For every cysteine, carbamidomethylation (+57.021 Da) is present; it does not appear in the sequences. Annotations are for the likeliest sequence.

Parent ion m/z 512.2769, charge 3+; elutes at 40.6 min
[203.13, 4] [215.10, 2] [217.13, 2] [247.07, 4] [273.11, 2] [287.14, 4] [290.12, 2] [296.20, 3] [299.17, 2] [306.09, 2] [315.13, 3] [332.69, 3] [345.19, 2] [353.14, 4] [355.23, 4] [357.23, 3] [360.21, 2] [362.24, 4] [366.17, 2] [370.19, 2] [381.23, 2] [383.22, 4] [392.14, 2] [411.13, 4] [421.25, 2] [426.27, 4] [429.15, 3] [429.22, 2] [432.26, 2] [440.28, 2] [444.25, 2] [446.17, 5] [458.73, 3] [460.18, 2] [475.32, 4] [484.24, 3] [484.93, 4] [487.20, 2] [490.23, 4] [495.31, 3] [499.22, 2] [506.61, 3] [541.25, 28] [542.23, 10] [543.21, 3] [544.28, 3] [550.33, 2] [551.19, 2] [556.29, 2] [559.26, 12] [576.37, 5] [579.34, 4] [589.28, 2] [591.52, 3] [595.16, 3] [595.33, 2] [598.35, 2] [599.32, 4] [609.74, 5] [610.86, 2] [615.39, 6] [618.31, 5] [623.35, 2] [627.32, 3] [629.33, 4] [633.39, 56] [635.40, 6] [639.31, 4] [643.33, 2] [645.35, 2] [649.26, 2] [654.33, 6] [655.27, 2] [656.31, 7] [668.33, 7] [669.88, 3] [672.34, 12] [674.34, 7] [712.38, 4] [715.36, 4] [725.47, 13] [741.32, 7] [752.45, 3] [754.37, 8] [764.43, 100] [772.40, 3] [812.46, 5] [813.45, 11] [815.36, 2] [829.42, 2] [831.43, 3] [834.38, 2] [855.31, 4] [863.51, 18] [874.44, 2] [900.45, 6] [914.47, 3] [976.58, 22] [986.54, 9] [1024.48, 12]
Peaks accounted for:
y(3) 362.24
y(4) 475.32
y(5) 576.37
y(6) 633.39
y(7) 764.43
y(8) 863.51
y(8)++ 432.26
y(9) 976.58
y(11)++ 610.86
b(3) 315.13
b(4) 446.17
b(5) 559.26
b(6) 672.34
y(6)-H2O 615.39
b(4)-NH3 429.15
b(5)-H2O 541.25
b(5)-NH3 542.23
b(6)-H2O 654.33
b(7)-NH3 754.37
a(3) 287.14
parent-NH3+++ 506.61
Suggested sequence: QADMLLVMGTISKK
Est. probability: 0.90
Monoisotopic mass: 1533.8259 Da
Error: -11.1 ppm
Bond coverage: 9 of 13
From protein: NADH-quinone oxidoreductase subunit B (nuoB, A5FKI9)
Protein's organism: Flavobacterium johnsoniae
Precursor neutral mass: 1533.809 Da

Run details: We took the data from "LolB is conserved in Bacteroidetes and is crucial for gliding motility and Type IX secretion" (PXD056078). The sample material stems from Flavobacterium johnsoniae. The peptides come from proteins digested with trypsin. The instrument was timsTOF Pro.